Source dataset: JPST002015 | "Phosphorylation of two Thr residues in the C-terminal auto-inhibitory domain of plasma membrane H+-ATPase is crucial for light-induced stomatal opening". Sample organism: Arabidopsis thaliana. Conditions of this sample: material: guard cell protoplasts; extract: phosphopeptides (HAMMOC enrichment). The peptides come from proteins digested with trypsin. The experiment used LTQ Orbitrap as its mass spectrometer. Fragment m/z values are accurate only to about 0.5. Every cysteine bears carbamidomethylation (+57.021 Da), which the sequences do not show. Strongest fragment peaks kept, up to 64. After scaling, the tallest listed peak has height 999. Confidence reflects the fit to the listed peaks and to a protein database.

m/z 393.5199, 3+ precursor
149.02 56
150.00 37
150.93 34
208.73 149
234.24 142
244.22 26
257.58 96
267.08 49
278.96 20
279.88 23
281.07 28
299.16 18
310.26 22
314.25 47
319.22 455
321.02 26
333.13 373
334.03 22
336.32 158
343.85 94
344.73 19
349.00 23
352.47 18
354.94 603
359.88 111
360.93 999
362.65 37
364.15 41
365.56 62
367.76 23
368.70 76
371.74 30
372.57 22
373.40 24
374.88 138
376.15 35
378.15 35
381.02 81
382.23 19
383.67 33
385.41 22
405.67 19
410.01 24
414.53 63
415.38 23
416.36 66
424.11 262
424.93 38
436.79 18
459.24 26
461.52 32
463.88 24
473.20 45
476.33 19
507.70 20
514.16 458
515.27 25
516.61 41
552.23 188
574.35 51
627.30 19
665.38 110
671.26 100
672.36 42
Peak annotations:
234.24 y2 +SK
514.16 y4 +T[+79.9663]V
257.58 y4++
627.30 y5 +I
314.25 y5++
371.74 y6++ +D
552.23 b5
665.38 b6 +I
416.36 y4-H3PO4
208.73 y4-H3PO4++
374.88 b7-H3PO4++
333.13 y3 or b6++
424.11 b8-H3PO4++ or b7++
360.93 precursor-H3PO4+++
515.27 y4 isotope
Candidates:
1) AHVEDIT[+79.9663]VSK | fair
2) AHVEDITVS[+79.9663]K | speculative
Precursor neutral mass: 1177.538 Da